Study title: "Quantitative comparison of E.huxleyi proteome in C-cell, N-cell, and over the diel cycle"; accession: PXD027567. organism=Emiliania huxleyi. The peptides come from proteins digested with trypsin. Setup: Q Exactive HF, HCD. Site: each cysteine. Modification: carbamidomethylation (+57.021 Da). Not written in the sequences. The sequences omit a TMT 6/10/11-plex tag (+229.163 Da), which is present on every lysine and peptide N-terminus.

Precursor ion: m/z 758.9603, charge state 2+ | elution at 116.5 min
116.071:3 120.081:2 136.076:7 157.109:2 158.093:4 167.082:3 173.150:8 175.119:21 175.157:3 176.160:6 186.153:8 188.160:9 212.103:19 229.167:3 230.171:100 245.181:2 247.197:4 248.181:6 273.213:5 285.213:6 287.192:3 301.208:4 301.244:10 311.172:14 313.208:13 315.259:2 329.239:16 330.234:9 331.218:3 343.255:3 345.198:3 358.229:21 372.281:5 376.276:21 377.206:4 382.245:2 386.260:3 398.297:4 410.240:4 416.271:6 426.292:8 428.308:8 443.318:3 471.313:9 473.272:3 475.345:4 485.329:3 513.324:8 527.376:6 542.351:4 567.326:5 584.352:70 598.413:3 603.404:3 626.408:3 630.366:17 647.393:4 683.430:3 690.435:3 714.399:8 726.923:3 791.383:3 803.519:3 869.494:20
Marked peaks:
376.28	y1 +K
475.35	y2 +V
603.40	y4 +GA
690.44	y5 +S
803.52	y6 +I
358.23	b1 +Q
471.31	b2 +L
542.35	b3 +A
714.40	b5 +GD
330.23	a1
443.32	a2
230.17	tag ion
Assignment: QLAGDISGAVK (99%)
Cleavages seen: 8 of 10
Protein match: non-specific serine/threonine protein kinase (EMIHUDRAFT_453310, R1DFC4)
Protein positions: 11-21
Organism: Emiliania huxleyi
Order not fixed by the main ion series: G4-D5, G8-A9